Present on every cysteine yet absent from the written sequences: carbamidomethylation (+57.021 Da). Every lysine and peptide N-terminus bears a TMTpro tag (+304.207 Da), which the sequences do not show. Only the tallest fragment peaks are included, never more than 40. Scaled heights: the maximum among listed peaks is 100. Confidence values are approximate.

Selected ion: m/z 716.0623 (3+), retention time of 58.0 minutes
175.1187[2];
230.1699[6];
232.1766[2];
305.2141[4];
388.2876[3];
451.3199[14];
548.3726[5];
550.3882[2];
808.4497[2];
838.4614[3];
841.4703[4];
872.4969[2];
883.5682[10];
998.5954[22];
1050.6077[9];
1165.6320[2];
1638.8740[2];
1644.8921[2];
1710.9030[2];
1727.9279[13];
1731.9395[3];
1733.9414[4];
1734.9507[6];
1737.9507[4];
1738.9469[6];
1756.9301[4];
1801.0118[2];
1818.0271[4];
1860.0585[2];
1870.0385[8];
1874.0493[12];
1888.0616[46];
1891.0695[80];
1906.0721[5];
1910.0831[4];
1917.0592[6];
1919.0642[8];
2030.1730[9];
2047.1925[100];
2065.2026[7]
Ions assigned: y1 = 451.3199 | y4 = 883.5682 | y5 = 998.5954 | b4-H3PO4 = 1050.6077 | b5-H3PO4 = 1165.6320 | cleaved tag = 305.2141
Sequence: S[+79.9663]KEDDRYLK (0.90)
Formula: C73[13C]21H156N17[15N]6O30P
Intensity explained: 14%
Backbone bonds with an ion: 3 of 8
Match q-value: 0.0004
Protein: Osteopontin (Spp1, P10923)
Taxon: Mus musculus
Order not fixed by the main ion series: S1-D4, R6-L8

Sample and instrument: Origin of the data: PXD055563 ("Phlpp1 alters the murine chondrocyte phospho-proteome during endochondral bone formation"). The sample derives from Mus musculus. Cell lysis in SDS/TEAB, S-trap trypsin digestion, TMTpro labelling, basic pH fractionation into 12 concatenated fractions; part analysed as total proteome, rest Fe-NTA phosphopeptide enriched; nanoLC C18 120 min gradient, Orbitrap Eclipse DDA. Sample conditions: material: chondrocytes; extract: phosphopeptide enriched (Fe-NTA); fraction: 10. Enzyme used for proteolysis: trypsin.